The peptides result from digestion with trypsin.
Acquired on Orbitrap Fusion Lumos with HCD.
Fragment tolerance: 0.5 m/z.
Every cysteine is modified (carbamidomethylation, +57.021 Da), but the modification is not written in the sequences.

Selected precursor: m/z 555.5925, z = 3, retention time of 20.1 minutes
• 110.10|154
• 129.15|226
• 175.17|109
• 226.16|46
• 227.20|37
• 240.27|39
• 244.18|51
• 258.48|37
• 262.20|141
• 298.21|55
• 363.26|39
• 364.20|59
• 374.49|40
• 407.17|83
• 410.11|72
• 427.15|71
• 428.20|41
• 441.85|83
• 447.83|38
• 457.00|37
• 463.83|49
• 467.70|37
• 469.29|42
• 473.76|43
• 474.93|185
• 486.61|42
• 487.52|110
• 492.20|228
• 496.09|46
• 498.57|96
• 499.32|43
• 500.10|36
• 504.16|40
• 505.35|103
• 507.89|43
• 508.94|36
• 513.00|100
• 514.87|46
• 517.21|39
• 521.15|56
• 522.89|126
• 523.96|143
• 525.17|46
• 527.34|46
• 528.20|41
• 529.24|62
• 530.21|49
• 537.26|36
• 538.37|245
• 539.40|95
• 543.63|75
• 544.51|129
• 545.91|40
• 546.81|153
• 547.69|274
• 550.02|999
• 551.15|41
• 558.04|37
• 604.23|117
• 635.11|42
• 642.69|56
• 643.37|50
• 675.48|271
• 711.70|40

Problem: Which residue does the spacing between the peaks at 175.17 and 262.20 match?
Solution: Subtraction gives 87.03, which matches the residue mass of serine (S) (87.03).

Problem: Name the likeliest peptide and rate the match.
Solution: QDHCKPSHAVNESR (99%)

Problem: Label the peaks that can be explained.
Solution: 110.10 [Imm-H]; 175.17 [y1]; 226.16 [b2-H2O]; 262.20 [y2]; 407.17 [y7++]; 474.93 [y12+++]; 505.35 [y4]; 550.02 [precursor-H2O+++]; 604.23 [y5]; 675.48 [y6]

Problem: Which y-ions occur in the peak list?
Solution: y1, y2, y4, y5, y6, y7 and y12.

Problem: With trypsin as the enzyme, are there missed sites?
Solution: No site was missed.

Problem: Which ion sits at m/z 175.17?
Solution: Ion: y1. m/z: 175.17. Corresponds to the last residue (R), charge 1+.